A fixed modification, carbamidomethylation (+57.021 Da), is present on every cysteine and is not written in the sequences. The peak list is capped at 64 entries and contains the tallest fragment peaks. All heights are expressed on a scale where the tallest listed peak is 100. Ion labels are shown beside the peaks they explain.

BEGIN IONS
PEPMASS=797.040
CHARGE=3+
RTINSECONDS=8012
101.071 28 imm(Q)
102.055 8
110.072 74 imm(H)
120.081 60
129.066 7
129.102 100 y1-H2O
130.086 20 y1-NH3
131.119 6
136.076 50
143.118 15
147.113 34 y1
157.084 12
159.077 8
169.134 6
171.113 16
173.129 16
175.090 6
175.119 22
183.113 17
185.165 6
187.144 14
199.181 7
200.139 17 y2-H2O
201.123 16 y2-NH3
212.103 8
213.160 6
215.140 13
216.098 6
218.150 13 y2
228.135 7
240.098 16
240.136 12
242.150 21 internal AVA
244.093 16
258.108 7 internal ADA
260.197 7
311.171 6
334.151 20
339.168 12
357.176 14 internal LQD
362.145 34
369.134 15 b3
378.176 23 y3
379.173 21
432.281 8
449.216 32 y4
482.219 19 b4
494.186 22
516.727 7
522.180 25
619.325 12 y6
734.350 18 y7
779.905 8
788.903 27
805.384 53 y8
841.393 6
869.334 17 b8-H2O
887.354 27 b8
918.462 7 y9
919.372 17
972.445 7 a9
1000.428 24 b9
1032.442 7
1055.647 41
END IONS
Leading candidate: ACHLSCSALLQDNIADAVACAK isolated at M+1, probability 65%; alternatively ACHLSCSALLQ(+0.98)DNIADAVACAK, probability 15%; alternatively ACHLSCSALLQDN(+0.98)IADAVACAK, probability 10%
Organism: Homo sapiens
Measured neutral mass: 2388.098 Da (M+1 peak)

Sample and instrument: The sample derives from Homo sapiens. Conditions of this sample: material: peripheral blood mononuclear cells; treatment: untreated control; extract: cytoplasmic proteins; method: LC-MS/MS, Q Exactive. For these spectra the fragmentation method was HCD.